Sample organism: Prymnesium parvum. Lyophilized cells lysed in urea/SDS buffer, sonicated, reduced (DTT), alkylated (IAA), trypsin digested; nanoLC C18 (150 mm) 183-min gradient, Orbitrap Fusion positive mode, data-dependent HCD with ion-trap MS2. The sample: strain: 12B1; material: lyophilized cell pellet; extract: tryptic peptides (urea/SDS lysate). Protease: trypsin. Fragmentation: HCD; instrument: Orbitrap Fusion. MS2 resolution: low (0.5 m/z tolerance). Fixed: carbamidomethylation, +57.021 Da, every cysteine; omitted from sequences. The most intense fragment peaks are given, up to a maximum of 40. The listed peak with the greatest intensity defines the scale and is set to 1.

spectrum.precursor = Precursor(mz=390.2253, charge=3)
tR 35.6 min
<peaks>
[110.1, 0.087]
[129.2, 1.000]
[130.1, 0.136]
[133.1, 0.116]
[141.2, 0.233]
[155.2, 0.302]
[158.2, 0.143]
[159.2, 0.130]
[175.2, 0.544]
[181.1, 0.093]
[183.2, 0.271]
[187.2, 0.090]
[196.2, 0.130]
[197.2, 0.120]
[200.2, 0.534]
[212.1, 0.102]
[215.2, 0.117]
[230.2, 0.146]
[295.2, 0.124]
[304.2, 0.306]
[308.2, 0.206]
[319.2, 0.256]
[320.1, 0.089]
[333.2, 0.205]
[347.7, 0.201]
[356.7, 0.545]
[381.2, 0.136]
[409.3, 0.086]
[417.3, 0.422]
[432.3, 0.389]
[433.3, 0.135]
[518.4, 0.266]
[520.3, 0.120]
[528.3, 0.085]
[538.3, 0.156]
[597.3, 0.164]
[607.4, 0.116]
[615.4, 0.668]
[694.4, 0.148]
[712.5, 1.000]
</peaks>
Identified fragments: 175.2 is y1 +R, 304.2 is y2 +E, 417.3 is y3 +I, 518.4 is y4 +T, 615.4 is y5 +P, 308.2 is y5++, 712.5 is y6 +P, 356.7 is y6++, 597.3 is y5-H2O, 200.2 is a2
Call: NLTKPPTIER
Probability: 0.99
Lower-ranked matches: -
Modified residues: none; Precursor error: -6.1 ppm; Bond coverage: 6 of 9; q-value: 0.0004; Source protein: Pyruvate phosphate dikinase AMP/ATP-binding domain-containing protein (AB1Y20_016563, A0AB34IA73); Position in protein: 109-118; Taxon: Prymnesium parvum; Precursor neutral mass: 1167.654 Da